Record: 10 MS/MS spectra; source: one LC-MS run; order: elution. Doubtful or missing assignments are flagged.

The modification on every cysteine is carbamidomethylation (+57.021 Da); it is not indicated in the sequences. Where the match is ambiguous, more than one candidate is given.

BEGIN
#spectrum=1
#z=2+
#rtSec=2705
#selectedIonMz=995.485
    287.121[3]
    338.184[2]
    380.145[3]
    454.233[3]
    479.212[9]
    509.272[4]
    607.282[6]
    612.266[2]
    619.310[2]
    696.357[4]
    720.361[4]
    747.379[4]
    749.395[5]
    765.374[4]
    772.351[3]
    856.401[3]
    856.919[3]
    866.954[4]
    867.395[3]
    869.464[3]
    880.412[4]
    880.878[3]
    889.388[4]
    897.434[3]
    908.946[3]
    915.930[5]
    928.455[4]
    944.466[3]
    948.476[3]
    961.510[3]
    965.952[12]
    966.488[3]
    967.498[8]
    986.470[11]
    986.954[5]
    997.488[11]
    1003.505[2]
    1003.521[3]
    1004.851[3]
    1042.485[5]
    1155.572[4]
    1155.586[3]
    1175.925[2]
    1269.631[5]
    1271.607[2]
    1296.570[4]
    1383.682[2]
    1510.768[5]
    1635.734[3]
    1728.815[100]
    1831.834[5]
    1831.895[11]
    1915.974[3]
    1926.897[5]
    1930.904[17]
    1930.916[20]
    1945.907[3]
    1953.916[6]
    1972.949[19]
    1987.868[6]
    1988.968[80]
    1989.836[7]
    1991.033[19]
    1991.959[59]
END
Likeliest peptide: TDYVQLNLNYQQQFSK isolated at M+1 [moderate, 75%] / TDYVQLN(+0.98)LNYQQQFSK [very low, 10%]
Precursor neutral mass: 1988.955 Da (M+1 peak)
Interpreted peaks (top candidate): 1988.968 parent; 986.470 parent-NH3++; 479.212 b(4); 607.282 b(5); 1510.768 y(12); 1042.485 y(8); 1269.631 y(10); 720.361 b(6); 928.455 y(7); 509.272 y(4); 747.379 y(6)-H2O; 765.374 y(6); 1155.586 y(9); 380.145 b(3); 944.466 y(15)++; 619.310 y(5)-H2O

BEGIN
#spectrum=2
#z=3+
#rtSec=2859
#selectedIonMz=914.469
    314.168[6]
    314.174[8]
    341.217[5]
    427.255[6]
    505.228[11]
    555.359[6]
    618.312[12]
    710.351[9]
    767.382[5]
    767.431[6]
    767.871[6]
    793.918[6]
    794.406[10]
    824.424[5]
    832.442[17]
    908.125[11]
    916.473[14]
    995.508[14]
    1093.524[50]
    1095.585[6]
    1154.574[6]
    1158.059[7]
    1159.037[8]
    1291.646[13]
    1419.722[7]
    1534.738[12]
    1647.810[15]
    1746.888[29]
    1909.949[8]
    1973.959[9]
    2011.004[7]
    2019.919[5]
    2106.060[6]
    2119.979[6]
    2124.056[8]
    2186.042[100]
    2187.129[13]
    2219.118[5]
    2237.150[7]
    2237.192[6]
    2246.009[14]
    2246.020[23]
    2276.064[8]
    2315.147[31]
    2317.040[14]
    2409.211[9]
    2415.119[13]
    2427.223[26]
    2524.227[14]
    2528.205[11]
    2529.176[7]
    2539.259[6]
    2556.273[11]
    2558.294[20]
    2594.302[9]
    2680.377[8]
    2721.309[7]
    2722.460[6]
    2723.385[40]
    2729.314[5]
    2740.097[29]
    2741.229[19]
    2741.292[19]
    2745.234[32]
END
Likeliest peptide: AIELKPDMANAHQN(+0.98)LVYTIIGDDAK [high, 90%] / AIELKPDMANAHQ(+0.98)NLVYTIIGDDAK [very low, 5%]
Precursor neutral mass: 2740.385 Da
Interpreted peaks (top candidate): 2315.147 y(21); 1746.888 b(16); 832.442 y(8); 1647.810 b(15); 2524.227 b(23); 995.508 y(9); 1291.646 b(12); 1534.738 b(14); 618.312 y(6); 505.228 y(5); 794.406 y(14)++; 710.351 b(13)++; 2409.211 b(22); 1909.949 b(17); 2124.056 b(19); 2011.004 b(18); 1158.059 y(21)++; 1419.722 b(13); 2237.150 b(20); 2539.259 y(23)-H2O; 767.871 b(14)++; 1154.574 b(11); 427.255 b(4); 555.359 b(5); 314.168 b(3); 767.431 b(7); 2106.060 b(19)-H2O; 824.424 b(15)++; 2219.118 b(20)-H2O

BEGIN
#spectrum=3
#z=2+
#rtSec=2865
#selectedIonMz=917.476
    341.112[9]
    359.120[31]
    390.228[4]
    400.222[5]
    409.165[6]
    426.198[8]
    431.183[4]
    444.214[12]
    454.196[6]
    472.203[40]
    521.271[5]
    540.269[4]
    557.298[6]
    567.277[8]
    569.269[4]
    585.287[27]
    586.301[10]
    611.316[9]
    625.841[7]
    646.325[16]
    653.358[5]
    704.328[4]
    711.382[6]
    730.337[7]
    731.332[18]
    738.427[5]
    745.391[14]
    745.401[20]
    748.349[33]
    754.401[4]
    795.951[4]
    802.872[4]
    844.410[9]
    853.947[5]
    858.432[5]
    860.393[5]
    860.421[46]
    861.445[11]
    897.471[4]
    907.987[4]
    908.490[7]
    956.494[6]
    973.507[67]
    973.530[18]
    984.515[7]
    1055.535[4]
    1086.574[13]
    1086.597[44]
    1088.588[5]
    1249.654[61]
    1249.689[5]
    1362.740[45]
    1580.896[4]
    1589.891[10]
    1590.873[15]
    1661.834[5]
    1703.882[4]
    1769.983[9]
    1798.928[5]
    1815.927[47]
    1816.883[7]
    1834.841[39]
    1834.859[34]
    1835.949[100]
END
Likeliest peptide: Q(+0.98)DNILYLIDVNNKDR [moderate, 75%] / QDN(+0.98)ILYLIDVNNKDR [very low, 25%]
Species: Chryseobacterium nematophagum | Precursor neutral mass: 1832.937 Da
Interpreted peaks (top candidate): 973.507 y(8); 1249.654 y(10); 860.421 y(7); 1362.740 y(11); 1086.597 y(9); 472.203 b(4); 748.349 b(6); 359.120 b(3); 585.287 b(5); 731.332 b(6)-NH3; 646.325 y(5); 745.391 y(6); 861.445 b(7); 1589.891 y(13); 341.112 b(3)-H2O; 844.410 b(7)-NH3; 567.277 b(5)-H2O; 730.337 b(6)-H2O; 454.196 b(4)-H2O; 956.494 b(8)-H2O; 738.427 y(12)++

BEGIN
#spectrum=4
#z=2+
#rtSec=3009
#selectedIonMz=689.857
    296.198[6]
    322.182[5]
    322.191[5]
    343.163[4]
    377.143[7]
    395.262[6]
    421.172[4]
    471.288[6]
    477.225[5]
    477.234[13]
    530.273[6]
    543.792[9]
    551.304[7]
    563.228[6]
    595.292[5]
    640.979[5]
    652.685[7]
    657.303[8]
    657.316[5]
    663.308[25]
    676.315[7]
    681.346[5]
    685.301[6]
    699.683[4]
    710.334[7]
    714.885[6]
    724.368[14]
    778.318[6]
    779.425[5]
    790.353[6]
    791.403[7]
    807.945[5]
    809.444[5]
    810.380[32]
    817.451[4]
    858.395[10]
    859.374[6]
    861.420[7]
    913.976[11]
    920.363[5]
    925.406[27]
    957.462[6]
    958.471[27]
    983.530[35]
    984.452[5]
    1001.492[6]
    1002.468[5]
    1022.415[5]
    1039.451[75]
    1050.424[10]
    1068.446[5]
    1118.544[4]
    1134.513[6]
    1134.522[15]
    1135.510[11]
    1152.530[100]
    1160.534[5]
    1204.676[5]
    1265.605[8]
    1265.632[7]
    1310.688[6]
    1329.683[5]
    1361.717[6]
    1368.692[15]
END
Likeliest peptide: LIINDFWNTKN(+0.98) [moderate, 65%] / LIINDFWN(+0.98)TKN [very low, 30%]
Precursor neutral mass: 1377.699 Da
Interpreted peaks (top candidate): 1152.530 y(9); 1039.451 y(8); 810.380 y(6); 925.406 y(7); 663.308 y(5); 1134.522 y(9)-H2O; 477.234 y(4); 1135.510 y(9)-NH3; 1265.605 y(10); 377.143 internal NDF; 563.228 internal NDFW; 530.273 internal WNTK; 681.346 parent-NH3++; 1022.415 y(8)-NH3; 343.163 internal IND

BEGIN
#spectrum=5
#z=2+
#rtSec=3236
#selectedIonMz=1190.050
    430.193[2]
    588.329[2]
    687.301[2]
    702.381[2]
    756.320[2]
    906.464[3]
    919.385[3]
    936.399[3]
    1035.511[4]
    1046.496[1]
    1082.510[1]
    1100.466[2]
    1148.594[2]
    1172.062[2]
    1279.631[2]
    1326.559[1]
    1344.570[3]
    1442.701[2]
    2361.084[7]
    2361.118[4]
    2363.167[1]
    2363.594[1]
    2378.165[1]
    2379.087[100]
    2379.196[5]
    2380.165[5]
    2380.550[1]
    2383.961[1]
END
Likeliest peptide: TDAAAQ(+0.98)QSYYMIEGFNEALQK [low, 50%] / TDAAAQQ(+0.98)SYYMIEGFNEALQK [low, 50%]
Species: Chryseobacterium nematophagum | Precursor neutral mass: 2378.085 Da
Interpreted peaks (top candidate): 2379.087 parent; 1035.511 y(9); 906.464 y(8); 1344.570 b(12); 919.385 b(9)-H2O; 702.381 y(6); 1279.631 y(11); 1148.594 y(10); 430.193 b(5); 687.301 b(7); 1442.701 y(12); 588.329 y(5); 756.320 b(8)-H2O; 1100.466 b(10); 1046.496 y(18)++; 1326.559 b(12)-H2O

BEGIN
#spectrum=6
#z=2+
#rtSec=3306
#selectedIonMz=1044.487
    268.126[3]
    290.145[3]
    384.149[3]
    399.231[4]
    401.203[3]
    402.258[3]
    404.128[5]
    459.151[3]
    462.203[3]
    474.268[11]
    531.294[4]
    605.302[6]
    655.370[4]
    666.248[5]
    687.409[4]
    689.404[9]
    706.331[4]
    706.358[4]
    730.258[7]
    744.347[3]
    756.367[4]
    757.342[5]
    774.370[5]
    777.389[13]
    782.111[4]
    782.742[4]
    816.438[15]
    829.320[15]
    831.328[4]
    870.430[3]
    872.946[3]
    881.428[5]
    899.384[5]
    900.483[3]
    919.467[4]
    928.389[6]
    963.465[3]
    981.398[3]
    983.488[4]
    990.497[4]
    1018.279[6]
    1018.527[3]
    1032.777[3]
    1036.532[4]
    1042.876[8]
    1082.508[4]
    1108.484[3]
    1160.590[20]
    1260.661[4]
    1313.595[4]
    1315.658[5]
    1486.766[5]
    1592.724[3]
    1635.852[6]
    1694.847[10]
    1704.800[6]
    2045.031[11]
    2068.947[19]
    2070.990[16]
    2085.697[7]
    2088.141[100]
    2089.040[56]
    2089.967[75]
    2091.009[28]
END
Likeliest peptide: YYGGCEVVDEVETLAIN(+0.98)R [low, 40%] / YYGGCEVVDEVETLAINR(+0.98) [very low, 15%]
Precursor neutral mass: 2086.959 Da
Interpreted peaks (top candidate): 1160.590 y(10); 829.320 b(7); 474.268 y(4); 730.258 b(6); 928.389 b(8); 1704.800 y(15); 881.428 y(16)++; 290.145 y(2); 384.149 b(3)

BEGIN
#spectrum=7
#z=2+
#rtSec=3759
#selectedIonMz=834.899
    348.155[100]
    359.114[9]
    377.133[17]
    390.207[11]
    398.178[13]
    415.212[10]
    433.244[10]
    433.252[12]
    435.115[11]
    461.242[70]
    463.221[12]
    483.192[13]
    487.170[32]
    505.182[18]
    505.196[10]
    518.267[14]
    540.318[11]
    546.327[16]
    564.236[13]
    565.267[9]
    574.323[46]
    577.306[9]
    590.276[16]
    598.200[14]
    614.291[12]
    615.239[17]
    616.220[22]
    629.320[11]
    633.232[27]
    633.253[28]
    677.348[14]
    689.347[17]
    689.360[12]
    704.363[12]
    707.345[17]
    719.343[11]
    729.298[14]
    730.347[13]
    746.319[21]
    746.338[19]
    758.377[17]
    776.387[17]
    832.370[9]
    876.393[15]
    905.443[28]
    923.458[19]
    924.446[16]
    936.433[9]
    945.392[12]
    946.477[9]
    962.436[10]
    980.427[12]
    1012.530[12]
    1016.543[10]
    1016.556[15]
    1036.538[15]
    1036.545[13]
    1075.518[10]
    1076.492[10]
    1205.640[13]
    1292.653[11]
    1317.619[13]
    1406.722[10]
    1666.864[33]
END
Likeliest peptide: AFEIIDSFLQQNEN(+0.98) [moderate, 75%] / AFEIIDSFLQQN(+0.98)EN [very low, 20%]
Species: Chryseobacterium nematophagum | Precursor neutral mass: 1667.783 Da
Interpreted peaks (top candidate): 348.155 b(3); 461.242 b(4); 574.323 b(5); 487.170 y(4)-H2O; 633.253 y(5); 905.443 b(8)-H2O; 616.220 y(5)-NH3; 746.338 y(6); 923.458 b(8); 505.182 y(4); 377.133 y(3); 689.347 b(6); 758.377 b(7)-H2O; 776.387 b(7); 615.239 y(5)-H2O; 1036.538 b(9); 729.298 y(6)-NH3; 980.427 y(8); 463.221 internal IDSF; 1292.653 b(11); 390.207 internal FEI; 433.244 a(4); 1406.722 b(12); 962.436 y(8)-H2O; 359.114 y(3)-H2O

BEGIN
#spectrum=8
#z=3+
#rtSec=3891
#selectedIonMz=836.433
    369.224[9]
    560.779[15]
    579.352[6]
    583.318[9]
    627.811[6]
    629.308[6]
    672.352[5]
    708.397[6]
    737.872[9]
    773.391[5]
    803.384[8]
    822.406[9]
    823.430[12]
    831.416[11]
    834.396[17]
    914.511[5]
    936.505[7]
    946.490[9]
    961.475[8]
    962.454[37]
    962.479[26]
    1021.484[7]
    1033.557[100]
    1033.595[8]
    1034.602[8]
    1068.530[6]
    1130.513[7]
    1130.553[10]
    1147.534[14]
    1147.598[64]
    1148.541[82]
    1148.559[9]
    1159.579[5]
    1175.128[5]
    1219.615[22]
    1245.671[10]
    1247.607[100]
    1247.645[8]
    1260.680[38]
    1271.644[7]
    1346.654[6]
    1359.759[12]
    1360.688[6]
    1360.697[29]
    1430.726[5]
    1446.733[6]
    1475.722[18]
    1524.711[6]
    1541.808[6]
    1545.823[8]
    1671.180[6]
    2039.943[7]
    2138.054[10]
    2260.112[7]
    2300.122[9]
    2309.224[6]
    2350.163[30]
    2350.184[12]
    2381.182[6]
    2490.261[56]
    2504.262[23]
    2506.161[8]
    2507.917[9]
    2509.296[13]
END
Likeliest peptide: SAFDKN(+0.98)GIQWVINPLDEFALTK [high, 90%]
Species: Chryseobacterium nematophagum | Precursor neutral mass: 2506.277 Da
Interpreted peaks: 1247.607 b(11); 1033.557 y(9); 1148.541 b(10); 1147.598 y(10); 1260.680 y(11); 962.454 b(9); 1219.615 a(11); 834.396 b(8); 1359.759 y(12); 823.430 y(7); 1130.553 b(20)++; 737.872 b(13)++; 1545.823 y(13); 936.505 y(8); 2260.112 b(20); 1130.513 b(10)-H2O; 708.397 y(6); 579.352 y(5); 1360.688 b(12); 1175.128 y(20)++

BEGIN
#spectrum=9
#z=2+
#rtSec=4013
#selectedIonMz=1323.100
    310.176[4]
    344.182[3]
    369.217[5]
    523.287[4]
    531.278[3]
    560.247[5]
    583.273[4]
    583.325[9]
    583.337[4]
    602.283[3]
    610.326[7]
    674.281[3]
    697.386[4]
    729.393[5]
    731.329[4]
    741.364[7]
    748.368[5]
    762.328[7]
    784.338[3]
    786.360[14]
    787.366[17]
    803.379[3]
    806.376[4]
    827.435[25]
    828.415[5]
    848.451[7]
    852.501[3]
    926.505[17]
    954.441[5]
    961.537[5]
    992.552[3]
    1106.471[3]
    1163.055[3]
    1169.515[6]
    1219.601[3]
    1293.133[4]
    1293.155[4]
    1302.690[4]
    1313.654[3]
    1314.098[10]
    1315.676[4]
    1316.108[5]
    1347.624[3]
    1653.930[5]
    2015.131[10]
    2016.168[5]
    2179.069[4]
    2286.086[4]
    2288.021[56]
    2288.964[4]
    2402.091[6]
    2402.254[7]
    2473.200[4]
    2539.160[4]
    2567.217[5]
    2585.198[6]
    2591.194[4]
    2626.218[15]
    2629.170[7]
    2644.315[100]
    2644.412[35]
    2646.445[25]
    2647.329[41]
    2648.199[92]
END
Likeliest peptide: Q(+0.98)DIPFFGFTDEQISDYMSNVYK [low, 40%] / QDIPFFGFTDEQISDYMSNVYK isolated at M+1 [very low, 35%]
Precursor neutral mass: 2644.185 Da
Interpreted peaks (top candidate): 2288.021 y(19); 1314.098 parent-H2O++; 610.326 y(5); 741.364 y(6); 1169.515 b(10); 310.176 y(2); 806.376 b(7); 523.287 y(4); 1106.471 y(9); 602.283 b(5); 1347.624 y(11)

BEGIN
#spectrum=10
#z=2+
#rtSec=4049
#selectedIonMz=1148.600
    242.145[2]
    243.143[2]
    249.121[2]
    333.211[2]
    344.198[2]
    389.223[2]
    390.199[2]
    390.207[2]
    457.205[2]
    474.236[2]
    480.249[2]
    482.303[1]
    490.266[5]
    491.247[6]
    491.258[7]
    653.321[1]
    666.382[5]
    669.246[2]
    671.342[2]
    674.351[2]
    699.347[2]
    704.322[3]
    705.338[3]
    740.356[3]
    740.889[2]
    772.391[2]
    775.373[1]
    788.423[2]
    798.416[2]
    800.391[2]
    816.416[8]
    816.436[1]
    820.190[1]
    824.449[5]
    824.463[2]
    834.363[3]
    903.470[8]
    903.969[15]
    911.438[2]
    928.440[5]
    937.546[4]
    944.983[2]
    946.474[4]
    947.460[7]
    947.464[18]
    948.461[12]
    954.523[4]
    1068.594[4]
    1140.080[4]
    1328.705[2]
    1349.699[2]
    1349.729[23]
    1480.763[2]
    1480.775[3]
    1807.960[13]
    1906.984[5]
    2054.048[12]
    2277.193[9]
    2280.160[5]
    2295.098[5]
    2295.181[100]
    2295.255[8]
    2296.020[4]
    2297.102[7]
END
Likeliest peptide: IQ(+0.98)FTPDLMPSDILGTSVFSVK [moderate, 70%] / IQFTPDLMPSDILGTSVFSVK isolated at M+1 [very low, 20%]
Precursor neutral mass: 2295.185 Da
Interpreted peaks (top candidate): 1349.729 y(13); 903.969 y(17)++ M+1; 2054.048 y(19); 816.416 b(7); 903.470 y(17)++; 947.460 b(8); 491.247 b(4); 1906.984 y(18); 824.449 y(8); 666.382 y(6); 1140.080 parent-NH3++; 937.546 y(9); 1480.775 y(14); 798.416 b(7)-H2O; 944.983 y(18)-H2O++; 333.211 y(3); 788.423 y(15)-H2O++; 390.199 b(3); 740.889 y(14)++

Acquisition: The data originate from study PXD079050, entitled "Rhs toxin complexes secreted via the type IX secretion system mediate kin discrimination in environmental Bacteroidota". Organism(s): Chryseobacterium nematophagum. Experimental condition: material: culture supernatant (secreted proteins); time: overnight culture; extract: TCA precipitation. The digesting enzyme was trypsin. What were the spectra measured on? timsTOF HT.